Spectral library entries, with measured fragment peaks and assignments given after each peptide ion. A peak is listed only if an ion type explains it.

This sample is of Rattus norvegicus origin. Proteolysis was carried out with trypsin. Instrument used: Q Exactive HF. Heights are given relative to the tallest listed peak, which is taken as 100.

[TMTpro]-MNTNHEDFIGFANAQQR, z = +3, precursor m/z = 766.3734
(110.071, 59) [Imm-H] (120.081, 5) [Imm-F] (175.119, 8) [y1+] (267.109, 3) [internal HE]
(382.135, 5) [internal HED] (436.255, 7) [b1+] (550.298, 8) [b2+] (616.316, 8) [y5+]
(651.345, 11) [b3+] (687.353, 16) [y6+] (834.421, 16) [y7+] (874.411, 5) [y15++]
(874.452, 13) [a5+] (885.419, 6) [b5-NH3+] (891.442, 100) [y8+] (902.446, 22) [b5+]
(1003.493, 4) [a6+] (1004.526, 37) [y9+] (1014.462, 5) [b6-NH3+] (1031.489, 21) [b6+]
(1129.490, 27) [b7-NH3+] (1146.516, 92) [b7+] (1151.595, 36) [y10+] (1265.589, 25) [a8+]
(1266.622, 42) [y11+] (1276.559, 5) [b8-NH3+] (1293.585, 22) [b8+] (1377.647, 5) [y12-H2O+]
(1378.674, 3) [a9+] (1395.665, 25) [y12+] (1406.669, 5) [b9+] (1463.690, 7) [b10+]
(1532.725, 5) [y13+]
Match confidence: 99%

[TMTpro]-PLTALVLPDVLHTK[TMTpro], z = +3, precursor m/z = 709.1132
(110.071, 31) [Imm-H] (213.087, 16) [internal PD] (305.214, 9) [whole tag] (312.155, 15) [internal PDV]
(425.239, 6) [internal VLPD] (451.320, 35) [y1+] (515.352, 10) [b2+] (552.368, 56) [y2+]
(598.388, 9) [b3-H2O+] (616.399, 16) [b3+] (669.425, 21) [b4-H2O+] (671.416, 22) [y3-H2O+]
(687.436, 73) [b4+] (689.427, 68) [y3+] (772.526, 5) [a5+] (784.500, 6) [y4-H2O+]
(800.520, 100) [b5+] (802.511, 21) [y4+] (899.588, 86) [b6+] (901.580, 11) [y5+]
(1012.673, 53) [b7+] (1016.607, 6) [y6+] (1095.649, 14) [y7-H2O+] (1113.659, 71) [y7+]
(1224.752, 7) [b9+] (1226.743, 16) [y8+] (1325.812, 5) [y9+]
Match confidence: 99%

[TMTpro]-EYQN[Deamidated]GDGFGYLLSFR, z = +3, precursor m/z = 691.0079
(120.081, 61) [Imm-F] (136.076, 46) [Imm-Y] (145.061, 4) [internal N[Deamidated]G-CO] (173.056, 6) [internal N[Deamidated]G]
(175.119, 12) [y1+] (288.083, 7) [internal N[Deamidated]GD] (305.214, 5) [whole tag] (322.187, 5) [y2+]
(334.176, 5) [internal GYL] (345.104, 6) [internal N[Deamidated]GDG] (392.193, 4) [y3-NH3+] (409.219, 22) [y3+]
(434.257, 48) [b1+] (522.303, 30) [y4+] (569.325, 8) [a2+] (579.310, 5) [b2-H2O+]
(597.320, 40) [b2+] (635.387, 37) [y5+] (697.384, 7) [a3+] (725.379, 45) [b3+]
(840.406, 9) [b4+] (855.472, 100) [y7+] (897.426, 5) [b5+] (1002.541, 15) [y8+]
(1012.454, 10) [b6+] (1051.464, 7) [b7-H2O+] (1052.451, 5) [b7-NH3+] (1059.562, 24) [y9+]
(1069.475, 27) [b7+] (1174.589, 8) [y10+] (1231.611, 7) [y11+] (1273.566, 10) [b9+]
(1328.623, 5) [y12-H2O+] (1346.638, 13) [y12+]
Match confidence: 99%